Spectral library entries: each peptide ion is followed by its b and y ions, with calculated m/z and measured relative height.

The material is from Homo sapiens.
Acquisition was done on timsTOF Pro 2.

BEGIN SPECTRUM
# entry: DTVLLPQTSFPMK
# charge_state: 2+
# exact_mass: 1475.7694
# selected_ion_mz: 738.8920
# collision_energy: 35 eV
	278.153;23.6 [y2]
	316.150;34.7 [b3]
	375.206;39.1 [y3]
	429.234;62.6 [b4]
	522.274;7.4 [y4]
	542.318;91.3 [b5]
	609.307;17.8 [y5]
	639.371;7.7 [b6]
	710.354;23.9 [y6]
	767.430;27.6 [b7]
	838.413;20.9 [y7]
	868.477;8.1 [b8]
	935.466;100.0 [y8]
	955.509;6.7 [b9]
	1048.550;31.3 [y9]
	1102.578;7.7 [b10]
	1161.634;8.4 [y10]
	1260.702;8.1 [y11]
END SPECTRUM

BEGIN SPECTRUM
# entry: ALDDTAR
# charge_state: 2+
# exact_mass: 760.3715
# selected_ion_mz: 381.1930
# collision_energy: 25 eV
	347.204;12.6 [y3]
	415.182;6.6 [b4]
	462.231;18.8 [y4]
	516.230;3.5 [b5]
	577.258;100.0 [y5]
	690.342;19.9 [y6]
END SPECTRUM

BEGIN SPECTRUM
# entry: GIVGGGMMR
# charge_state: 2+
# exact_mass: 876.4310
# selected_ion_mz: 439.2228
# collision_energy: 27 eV
	306.159;10.8 [y2]
	494.221;7.8 [y4]
	551.243;19.4 [y5]
	608.264;100.0 [y6]
	707.333;64.5 [y7]
END SPECTRUM

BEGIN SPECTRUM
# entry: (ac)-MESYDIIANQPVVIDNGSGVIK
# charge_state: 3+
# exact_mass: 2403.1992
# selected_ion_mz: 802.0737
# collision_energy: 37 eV
	303.101;51.3 [b2]
	390.133;38.6 [b3]
	416.287;32.3 [y4]
	451.751;5.8 [y9^2]
	501.285;39.2 [y10^2]
	553.196;46.0 [b4]
	560.340;29.6 [y6]
	599.346;46.0 [y12^2]
	663.375;41.8 [y13^2]
	668.223;42.3 [b5]
	674.383;34.4 [y7]
	720.396;40.2 [y14^2]
	755.915;25.4 [y15^2]
	781.307;28.1 [b6]
	789.410;41.8 [y8]
	812.457;27.0 [y16^2]
	868.999;41.3 [y17^2]
	894.391;11.1 [b7]
	902.494;45.5 [y9]
	926.512;30.7 [y18^2]
	965.428;27.0 [b8]
	1001.563;100.0 [y10]
	1008.044;18.5 [y19^2]
	1051.560;23.3 [y20^2]
	1079.471;24.3 [b9]
	1100.631;30.2 [y11]
	1116.081;32.3 [y21^2]
	1197.684;40.2 [y12]
	1207.530;23.8 [b10]
	1325.742;6.3 [y13]
END SPECTRUM

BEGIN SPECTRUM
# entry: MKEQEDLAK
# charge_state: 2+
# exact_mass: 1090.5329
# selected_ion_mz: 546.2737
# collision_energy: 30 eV
	218.150;100.0 [y2]
	389.185;52.0 [b3]
	446.261;52.0 [y4]
	575.304;44.1 [y5]
	646.286;20.6 [b5]
	703.362;91.2 [y6]
	761.313;61.8 [b6]
	832.405;53.9 [y7]
	874.398;42.2 [b7]
	945.435;57.9 [b8]
	960.500;57.9 [y8]
END SPECTRUM

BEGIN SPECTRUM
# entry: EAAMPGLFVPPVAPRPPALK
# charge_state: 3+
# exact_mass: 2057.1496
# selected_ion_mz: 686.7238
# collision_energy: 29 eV
	272.124;65.0 [b3]
	403.165;100.0 [b4]
	571.856;46.0 [y11^2]
	621.390;35.0 [y12^2]
	751.466;37.0 [y14^2]
	778.493;12.0 [y7]
	779.977;24.0 [y15^2]
	828.503;46.0 [y16^2]
	916.460;56.0 [b9]
	956.529;24.0 [b19^2]
	1045.652;47.0 [y10]
	1142.704;12.0 [y11]
	1241.773;23.0 [y12]
END SPECTRUM

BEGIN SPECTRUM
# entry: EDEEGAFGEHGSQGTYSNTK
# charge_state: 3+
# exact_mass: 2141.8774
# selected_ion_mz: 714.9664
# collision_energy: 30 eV
	245.077;57.3 [b2]
	374.119;28.5 [b3]
	449.235;26.9 [y4]
	503.162;14.6 [b4]
	551.210;5.0 [b10^2]
	560.183;17.7 [b5]
	590.273;25.8 [y11^2]
	612.299;13.8 [y5]
	631.221;33.5 [b6]
	654.794;26.1 [y12^2]
	683.305;100.0 [y13^2]
	687.266;27.3 [b13^2]
	713.346;24.6 [y6]
	715.776;13.8 [b14^2]
	756.839;86.9 [y14^2]
	770.368;22.3 [y7]
	778.289;20.4 [b7]
	792.358;20.8 [y15^2]
	820.869;80.0 [y16^2]
	835.310;13.5 [b8]
	885.390;35.0 [y17^2]
	898.427;14.6 [y8]
	949.911;35.4 [y18^2]
	985.458;11.5 [y9]
	1007.425;5.4 [y19^2]
	1042.480;28.1 [y10]
	1179.539;13.5 [y11]
	1365.603;19.2 [y13]
END SPECTRUM

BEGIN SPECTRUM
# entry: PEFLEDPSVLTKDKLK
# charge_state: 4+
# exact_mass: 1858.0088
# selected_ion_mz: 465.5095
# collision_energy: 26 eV
	374.171;75.1 [b3]
	487.255;33.3 [b4]
	503.319;35.2 [y4]
	516.327;33.3 [y9^2]
	564.853;100.0 [y10^2]
	616.298;13.3 [b5]
	622.366;73.9 [y11^2]
	731.325;61.2 [b6]
	732.461;15.8 [y6]
	800.417;20.6 [b14^2]
	845.545;50.3 [y7]
	1031.646;36.4 [y9]
END SPECTRUM